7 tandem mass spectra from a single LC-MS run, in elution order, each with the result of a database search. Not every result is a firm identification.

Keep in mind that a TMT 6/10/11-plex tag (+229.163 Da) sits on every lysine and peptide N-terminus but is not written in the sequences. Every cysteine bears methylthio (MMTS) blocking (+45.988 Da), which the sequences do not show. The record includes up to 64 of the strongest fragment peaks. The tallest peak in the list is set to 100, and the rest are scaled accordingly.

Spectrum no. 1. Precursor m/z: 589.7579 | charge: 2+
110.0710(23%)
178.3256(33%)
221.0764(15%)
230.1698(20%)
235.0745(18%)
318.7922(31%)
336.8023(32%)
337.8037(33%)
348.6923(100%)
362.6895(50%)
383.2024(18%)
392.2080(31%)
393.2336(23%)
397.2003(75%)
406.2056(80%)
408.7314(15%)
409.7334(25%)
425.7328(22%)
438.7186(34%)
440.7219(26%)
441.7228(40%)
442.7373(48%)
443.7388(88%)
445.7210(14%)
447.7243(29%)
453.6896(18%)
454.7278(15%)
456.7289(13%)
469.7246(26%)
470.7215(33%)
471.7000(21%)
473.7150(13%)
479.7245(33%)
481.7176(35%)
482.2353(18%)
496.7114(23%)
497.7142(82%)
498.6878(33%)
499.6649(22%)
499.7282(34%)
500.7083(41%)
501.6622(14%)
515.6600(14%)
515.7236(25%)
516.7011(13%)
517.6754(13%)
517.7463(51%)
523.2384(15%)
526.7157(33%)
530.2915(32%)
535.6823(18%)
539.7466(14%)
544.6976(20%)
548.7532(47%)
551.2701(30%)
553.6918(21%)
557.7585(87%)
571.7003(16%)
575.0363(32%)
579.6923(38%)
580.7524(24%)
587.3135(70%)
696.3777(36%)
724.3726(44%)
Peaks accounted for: y(2) +SD = 221.0764 | b(1) +Y = 393.2336 | b(2) +H = 530.2915 | b(3) +G = 587.3135 | b(4) +H = 724.3726 | b(4) 2+ = 362.6895 | b(5) 2+ +S = 406.2056 | b(6) 2+ +M[Oxidation] = 479.7245 | b(7) 2+ +S = 523.2384 | b(5)-H2O 2+ = 397.2003 | b(6)-H2O 2+ = 470.7215 | a(4) = 696.3777 | prec-CH4SO 2+ = 557.7585 | prec-H2O 2+ = 580.7524 | immonium H = 110.0710 | whole tag = 230.1698
Best match: YHGHSM[Oxidation]SD - very high

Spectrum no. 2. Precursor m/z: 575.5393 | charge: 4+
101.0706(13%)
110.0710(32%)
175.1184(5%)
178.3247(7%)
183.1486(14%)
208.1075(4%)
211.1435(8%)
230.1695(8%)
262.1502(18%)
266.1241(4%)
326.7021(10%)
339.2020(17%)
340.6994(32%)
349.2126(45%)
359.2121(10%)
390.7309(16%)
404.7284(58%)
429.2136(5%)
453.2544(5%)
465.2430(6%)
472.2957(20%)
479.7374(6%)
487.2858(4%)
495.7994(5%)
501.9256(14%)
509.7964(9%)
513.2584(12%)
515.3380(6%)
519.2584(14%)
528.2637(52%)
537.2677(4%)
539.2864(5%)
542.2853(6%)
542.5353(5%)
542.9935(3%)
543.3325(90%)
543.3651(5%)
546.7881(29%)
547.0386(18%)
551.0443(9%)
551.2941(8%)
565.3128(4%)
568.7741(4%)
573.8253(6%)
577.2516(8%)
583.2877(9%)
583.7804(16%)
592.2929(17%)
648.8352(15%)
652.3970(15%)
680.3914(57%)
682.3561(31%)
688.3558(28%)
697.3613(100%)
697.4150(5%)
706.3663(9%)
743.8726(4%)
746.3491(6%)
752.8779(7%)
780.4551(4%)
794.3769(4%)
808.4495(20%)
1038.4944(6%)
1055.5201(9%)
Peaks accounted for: y(1) +R = 175.1184 | y(2) +S = 262.1502 | y(10) 2+ = 577.2516 | y(13) 2+ +PLQ = 746.3491 | b(1) +E = 359.2121 | b(2) +I = 472.2957 | b(3) +A = 543.3325 | b(4) +H = 680.3914 | b(4) 2+ = 340.6994 | b(5) +Q = 808.4495 | b(5) 2+ = 404.7284 | b(6) 2+ +P = 453.2544 | b(7) 2+ +L = 509.7964 | b(8) 2+ +Q = 573.8253 | y(8)-H3PO4 2+ = 429.2136 | y(9)-H3PO4 2+ = 479.7374 | y(10)-H3PO4 = 1055.5201 | y(10)-H3PO4 2+ = 528.2637 | y(11)-H3PO4 2+ = 592.2929 | y(12)-H3PO4 2+ = 648.8352 | y(13)-H3PO4 2+ = 697.3613 | b(8)-NH3 2+ = 565.3128 | a(3) = 515.3380 | a(4) = 652.3970 | a(5) = 780.4551 | prec-H3PO4 4+ = 551.0443 | PL-CO internal = 183.1486 | PL internal = 211.1435 | HQ internal = 266.1241 | QPL internal = 339.2020 | immonium Q = 101.0706 | immonium H = 110.0710 | whole tag = 230.1695 | prec-H3PO4 4+ isotope = 551.2941
Best match: EIAHQPLQPTGPSS[Phospho]RESR - low / EIAHQPLQPTGPS[Phospho]SRESR - low / EIAHQPLQPTGPSSRES[Phospho]R - very low
Same sequence; the site is what is uncertain.

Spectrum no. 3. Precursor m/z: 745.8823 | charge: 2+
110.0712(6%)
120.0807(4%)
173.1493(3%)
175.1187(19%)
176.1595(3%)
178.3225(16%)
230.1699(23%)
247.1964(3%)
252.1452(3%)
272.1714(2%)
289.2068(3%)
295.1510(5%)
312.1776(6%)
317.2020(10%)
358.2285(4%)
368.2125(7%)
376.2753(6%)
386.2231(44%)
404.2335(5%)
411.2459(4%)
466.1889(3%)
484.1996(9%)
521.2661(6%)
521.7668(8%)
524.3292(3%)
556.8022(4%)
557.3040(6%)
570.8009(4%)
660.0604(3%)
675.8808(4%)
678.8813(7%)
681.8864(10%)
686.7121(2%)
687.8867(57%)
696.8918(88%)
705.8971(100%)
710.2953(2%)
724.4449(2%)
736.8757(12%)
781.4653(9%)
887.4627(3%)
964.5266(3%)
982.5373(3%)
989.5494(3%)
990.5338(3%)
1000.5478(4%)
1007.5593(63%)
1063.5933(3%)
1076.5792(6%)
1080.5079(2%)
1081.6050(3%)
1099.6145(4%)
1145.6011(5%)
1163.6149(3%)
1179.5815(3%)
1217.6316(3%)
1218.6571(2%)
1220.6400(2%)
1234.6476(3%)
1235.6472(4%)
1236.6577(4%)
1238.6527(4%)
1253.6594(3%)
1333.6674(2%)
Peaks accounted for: y(1) +R = 175.1187 | y(2) +H = 312.1776 | y(3) +V = 411.2459 | y(4) +L = 524.3292 | y(6) +TV = 724.4449 | y(7) +G = 781.4653 | y(9) +PE = 1007.5593 | b(1) +S = 317.2020 | b(2) +S[Phospho] = 484.1996 | b(4) +PE = 710.2953 | b(8) = 1080.5079 | b(9) +V = 1179.5815 | y(2)-NH3 = 295.1510 | y(9)-H2O = 989.5494 | y(9)-NH3 = 990.5338 | y(10)-H3PO4 = 1076.5792 | b(2)-H3PO4 = 386.2231 | b(2)-H2O = 466.1889 | b(8)-H3PO4 = 982.5373 | b(9)-H3PO4 = 1081.6050 | b(10)-H3PO4 = 1218.6571 | a(1) = 289.2068 | prec-H3PO4 2+ = 696.8918 | prec-H2O 2+ = 736.8757 | immonium H = 110.0712 | whole tag = 230.1699
Best match: SS[Phospho]PEGTVLVHR - very high

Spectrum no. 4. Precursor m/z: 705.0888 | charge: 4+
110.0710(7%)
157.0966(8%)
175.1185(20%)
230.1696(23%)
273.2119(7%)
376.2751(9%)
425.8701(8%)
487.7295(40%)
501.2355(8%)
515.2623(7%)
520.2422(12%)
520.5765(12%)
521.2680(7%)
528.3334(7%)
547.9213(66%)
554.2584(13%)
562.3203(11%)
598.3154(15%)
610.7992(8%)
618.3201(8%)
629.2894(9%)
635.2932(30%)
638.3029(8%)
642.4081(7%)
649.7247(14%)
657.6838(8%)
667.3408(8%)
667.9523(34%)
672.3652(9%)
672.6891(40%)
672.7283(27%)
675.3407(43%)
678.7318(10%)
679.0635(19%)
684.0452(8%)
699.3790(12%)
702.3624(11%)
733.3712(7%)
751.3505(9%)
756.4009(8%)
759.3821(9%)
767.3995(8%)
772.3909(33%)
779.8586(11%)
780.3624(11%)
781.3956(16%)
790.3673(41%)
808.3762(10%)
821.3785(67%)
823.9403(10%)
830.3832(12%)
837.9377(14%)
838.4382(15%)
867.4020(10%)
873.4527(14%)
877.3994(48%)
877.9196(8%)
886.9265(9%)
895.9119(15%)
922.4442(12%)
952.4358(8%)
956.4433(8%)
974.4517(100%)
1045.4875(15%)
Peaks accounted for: y(1) +R = 175.1185 | y(5) = 618.3201 | y(6) +G = 675.3407 | y(7) +N[Deamidated] = 790.3673 | y(8) +S = 877.3994 | y(9) +P = 974.4517 | y(9) 2+ = 487.7295 | y(10) +A = 1045.4875 | b(6) 2+ = 638.3029 | b(6) 3+ = 425.8701 | b(8) 2+ +PE = 751.3505 | b(8) 3+ = 501.2355 | b(9) 2+ +G = 779.8586 | b(9) 3+ = 520.2422 | b(10) 2+ +T = 830.3832 | b(11) 2+ +L = 886.9265 | b(12) 2+ +A = 922.4442 | y(9)-H2O = 956.4433 | b(8)-H3PO4 2+ = 702.3624 | b(10)-H3PO4 2+ = 781.3956 | b(10)-H2O 2+ = 821.3785 | b(11)-H3PO4 2+ = 837.9377 | b(11)-H2O 2+ = 877.9196 | b(12)-H3PO4 2+ = 873.4527 | whole tag = 230.1696 | b(9) 3+ isotope = 520.5765 | b(9) 2+ isotope = 780.3624 | b(11)-H3PO4 2+ isotope = 838.4382
Best match: KRS[Phospho]SECPEGTLAPSN[Deamidated]GQSVER - high

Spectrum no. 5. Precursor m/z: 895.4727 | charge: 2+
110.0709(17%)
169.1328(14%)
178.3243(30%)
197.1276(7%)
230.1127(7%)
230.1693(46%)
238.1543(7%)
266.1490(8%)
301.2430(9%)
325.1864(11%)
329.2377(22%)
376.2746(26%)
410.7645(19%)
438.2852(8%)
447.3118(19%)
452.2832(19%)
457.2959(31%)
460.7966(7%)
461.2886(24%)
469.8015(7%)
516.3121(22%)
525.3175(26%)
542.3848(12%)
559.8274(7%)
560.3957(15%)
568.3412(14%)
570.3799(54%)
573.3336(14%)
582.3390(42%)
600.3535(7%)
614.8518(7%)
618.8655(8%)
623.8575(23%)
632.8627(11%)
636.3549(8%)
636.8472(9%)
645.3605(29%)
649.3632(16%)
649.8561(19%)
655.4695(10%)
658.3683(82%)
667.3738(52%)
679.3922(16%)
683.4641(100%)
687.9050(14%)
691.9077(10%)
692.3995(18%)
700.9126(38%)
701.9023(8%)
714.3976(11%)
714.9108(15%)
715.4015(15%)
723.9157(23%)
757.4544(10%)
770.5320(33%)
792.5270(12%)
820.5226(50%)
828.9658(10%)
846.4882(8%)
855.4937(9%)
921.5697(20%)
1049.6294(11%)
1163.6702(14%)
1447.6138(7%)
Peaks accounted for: b(1) +V = 329.2377 | b(2) +Q = 457.2959 | b(3) +L = 570.3799 | b(4) +L = 683.4641 | b(5) +H = 820.5226 | b(6) +T = 921.5697 | b(6) 2+ = 461.2886 | b(7) +Q = 1049.6294 | b(7) 2+ = 525.3175 | b(8) +N = 1163.6702 | b(8) 2+ = 582.3390 | b(9) 2+ +T = 632.8627 | b(6)-H2O 2+ = 452.2832 | b(7)-H2O 2+ = 516.3121 | b(8)-H2O 2+ = 573.3336 | b(9)-H2O 2+ = 623.8575 | b(10)-H3PO4 2+ = 667.3738 | b(11)-H3PO4 2+ = 723.9157 | a(1) = 301.2430 | a(3) = 542.3848 | a(4) = 655.4695 | a(5) = 792.5270 | prec-H3PO4 2+ = 846.4882 | TQ internal = 230.1127 | immonium H = 110.0709 | whole tag = 230.1693
Best match: VQLLHTQNTS[Phospho]LIN - high / VQLLHTQNT[Phospho]SLIN - very low
Same sequence; the site is what is uncertain.

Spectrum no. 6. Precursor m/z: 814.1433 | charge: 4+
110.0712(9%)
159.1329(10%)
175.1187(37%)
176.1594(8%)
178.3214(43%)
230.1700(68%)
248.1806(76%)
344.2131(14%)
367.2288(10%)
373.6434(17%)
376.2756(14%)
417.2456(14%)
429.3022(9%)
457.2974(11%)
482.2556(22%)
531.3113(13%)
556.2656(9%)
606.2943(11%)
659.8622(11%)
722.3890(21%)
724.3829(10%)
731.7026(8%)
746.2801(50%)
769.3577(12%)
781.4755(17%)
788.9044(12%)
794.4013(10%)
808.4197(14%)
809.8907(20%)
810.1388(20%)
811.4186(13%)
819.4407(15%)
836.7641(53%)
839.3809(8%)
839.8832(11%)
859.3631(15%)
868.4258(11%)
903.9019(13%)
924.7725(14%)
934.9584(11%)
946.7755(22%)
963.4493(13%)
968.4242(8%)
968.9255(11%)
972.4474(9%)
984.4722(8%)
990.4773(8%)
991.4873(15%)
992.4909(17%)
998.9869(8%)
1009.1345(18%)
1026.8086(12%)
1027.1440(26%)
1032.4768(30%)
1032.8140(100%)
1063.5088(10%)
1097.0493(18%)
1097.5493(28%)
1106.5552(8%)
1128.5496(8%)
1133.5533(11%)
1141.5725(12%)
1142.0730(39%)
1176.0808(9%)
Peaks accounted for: y(1) +R = 175.1187 | y(3) +LQ[Deamidated] = 417.2456 | y(7) 2+ = 531.3113 | y(9) 2+ +QE = 659.8622 | y(10) 2+ +E = 724.3829 | y(11) 2+ +E = 788.9044 | y(13) 2+ +YE = 934.9584 | y(14) 2+ +Q = 998.9869 | y(15) 2+ +E = 1063.5088 | y(18) 3+ +LLR = 836.7641 | y(20) 3+ +CD = 924.7725 | b(1) +H = 367.2288 | b(2) +D = 482.2556 | b(4) +CD = 746.2801 | b(4) 2+ = 373.6434 | b(5) +L = 859.3631 | b(6) +L = 972.4474 | b(7) +R = 1128.5496 | b(11) 2+ = 839.3809 | b(12) 2+ +E = 903.9019 | b(13) 2+ +E = 968.4242 | b(21) 3+ = 1027.1440 | y(14)-NH3 2+ = 990.4773 | b(7)-NH3 2+ = 556.2656 | prec-NH3 4+ = 809.8907 | immonium H = 110.0712 | whole tag = 230.1700 | prec-NH3 4+ isotope = 810.1388 | b(11) 2+ isotope = 839.8832 | b(13) 2+ isotope = 968.9255
Best match: HDCDLLREQYEEEQESKAELQ[Deamidated]R - high

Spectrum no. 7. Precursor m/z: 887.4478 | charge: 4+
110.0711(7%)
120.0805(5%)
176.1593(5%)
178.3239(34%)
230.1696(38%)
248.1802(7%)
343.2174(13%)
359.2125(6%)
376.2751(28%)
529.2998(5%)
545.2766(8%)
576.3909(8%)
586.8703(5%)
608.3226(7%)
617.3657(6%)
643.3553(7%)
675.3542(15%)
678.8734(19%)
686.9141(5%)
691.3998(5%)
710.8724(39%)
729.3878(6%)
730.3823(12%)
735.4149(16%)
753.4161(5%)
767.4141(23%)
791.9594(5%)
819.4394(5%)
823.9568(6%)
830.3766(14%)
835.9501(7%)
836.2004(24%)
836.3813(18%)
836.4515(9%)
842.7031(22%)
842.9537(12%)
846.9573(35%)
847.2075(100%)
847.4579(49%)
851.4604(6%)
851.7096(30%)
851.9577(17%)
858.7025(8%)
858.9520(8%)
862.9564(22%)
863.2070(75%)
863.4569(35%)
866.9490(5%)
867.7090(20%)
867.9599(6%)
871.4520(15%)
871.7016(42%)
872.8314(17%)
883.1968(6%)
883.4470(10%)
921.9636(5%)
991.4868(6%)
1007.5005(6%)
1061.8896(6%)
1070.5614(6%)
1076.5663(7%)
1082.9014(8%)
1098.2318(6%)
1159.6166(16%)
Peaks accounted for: y(1) +K = 376.2751 | b(1) +E = 359.2125 | b(4) +LEE = 730.3823 | b(8) 2+ = 608.3226 | b(10) 2+ +LE = 729.3878 | b(15) 2+ = 921.9636 | whole tag = 230.1696
Best match: ELEEISERLEEAGGATS[Phospho]AQIEM[Oxidation]NKK selected as M+1 - very low / ELEEISERLEEAGGAT[Phospho]SAQIEM[Oxidation]NKK selected as M+1 - very low / ELEEISERLEEAGGAT[Phospho]SAQ[Deamidated]IEM[Oxidation]NKK - very low / ELEEISERLEEAGGAT[Phospho]SAQIEM[Oxidation]N[Deamidated]KK - very low

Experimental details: The sample comes from Mus musculus. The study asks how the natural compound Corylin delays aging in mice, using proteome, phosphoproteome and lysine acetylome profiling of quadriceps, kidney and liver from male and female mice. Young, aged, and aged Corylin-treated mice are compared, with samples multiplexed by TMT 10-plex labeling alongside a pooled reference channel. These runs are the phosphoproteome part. Sample conditions: strain: C57BL/6J; material: quadriceps muscle; extract: TiO2 phosphopeptide enrichment (acetyl-lysine flow-through); sex: female; mixed groups: young, aged, aged + Corylin, pooled reference. Enzyme used for proteolysis: trypsin. The mass spectrometer was Orbitrap Fusion Lumos.